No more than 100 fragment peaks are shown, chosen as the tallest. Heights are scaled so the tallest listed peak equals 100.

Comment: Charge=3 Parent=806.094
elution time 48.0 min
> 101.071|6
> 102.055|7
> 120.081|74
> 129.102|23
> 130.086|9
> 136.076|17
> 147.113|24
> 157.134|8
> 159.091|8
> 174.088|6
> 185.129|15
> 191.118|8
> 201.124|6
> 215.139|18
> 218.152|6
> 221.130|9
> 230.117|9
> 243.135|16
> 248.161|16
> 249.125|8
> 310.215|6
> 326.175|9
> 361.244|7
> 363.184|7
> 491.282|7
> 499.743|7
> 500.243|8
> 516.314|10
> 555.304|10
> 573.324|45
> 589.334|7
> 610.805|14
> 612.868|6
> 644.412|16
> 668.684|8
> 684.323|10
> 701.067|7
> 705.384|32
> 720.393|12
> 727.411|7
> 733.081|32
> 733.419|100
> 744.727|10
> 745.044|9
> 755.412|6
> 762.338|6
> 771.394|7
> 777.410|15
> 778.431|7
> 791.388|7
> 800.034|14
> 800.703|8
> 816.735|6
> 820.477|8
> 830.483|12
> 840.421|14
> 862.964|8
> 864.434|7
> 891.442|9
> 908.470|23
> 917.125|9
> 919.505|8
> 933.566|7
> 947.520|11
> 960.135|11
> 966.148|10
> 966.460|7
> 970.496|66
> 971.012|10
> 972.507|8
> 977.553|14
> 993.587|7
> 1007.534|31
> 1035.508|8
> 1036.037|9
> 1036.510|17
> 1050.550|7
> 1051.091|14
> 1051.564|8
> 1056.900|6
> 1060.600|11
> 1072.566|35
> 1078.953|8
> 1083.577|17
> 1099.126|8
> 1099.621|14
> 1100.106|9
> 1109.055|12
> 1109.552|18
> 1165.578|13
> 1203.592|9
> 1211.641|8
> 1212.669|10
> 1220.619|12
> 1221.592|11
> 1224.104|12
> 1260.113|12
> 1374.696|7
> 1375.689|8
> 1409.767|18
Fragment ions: y1 = 147.113; y2 = 248.161; y3 = 363.184; y5 = 573.324; y6 = 720.393; y8 = 970.496; y9 = 1083.577; b2 = 185.129; b5 = 589.334; b11 = 1220.619; y1-H2O = 129.102; y1-NH3 = 130.086; b7-NH3 = 771.394; b11-NH3 = 1203.592; a2 = 157.134; imm(Q) = 101.071; imm(F) = 120.081; imm(Y) = 136.076
Peptide: IALQYAQNFNGLIYSFPLDTK
Confidence in the match: 99%
Close rivals: none in contention
Modified residues: none
Molecular formula: C114H170N26O32
Calculated mass: 2415.2474 Da
Intensity explained: 28%
Protein match: Amidohydrolase (Celly_2741, F0RAY1)
Residues: 166-186
Species: Cellulophaga lytica
Precursor neutral mass: 2415.260 Da

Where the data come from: Species in the dataset: Cellulophaga lytica and Pseudosulfitobacter pseudonitzschiae. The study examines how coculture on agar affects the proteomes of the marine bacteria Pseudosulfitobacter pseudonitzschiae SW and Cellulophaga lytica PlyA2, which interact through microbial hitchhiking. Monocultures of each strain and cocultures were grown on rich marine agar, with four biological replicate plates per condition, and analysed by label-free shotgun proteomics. Cells harvested from RMAR agar plates, lysed in SDS/DTT buffer by sonication, digested using protein aggregation capture on microparticles; nano-LC (nLC1000) Orbitrap Exploris 480 data-dependent MS/MS, label-free quantification with MaxQuant. Recorded for this sample: material: cells from agar colonies; medium: RMAR agar (1.2% agar). Cleaved with trypsin. Fragmentation was carried out by HCD, with Orbitrap Exploris 480 as the instrument.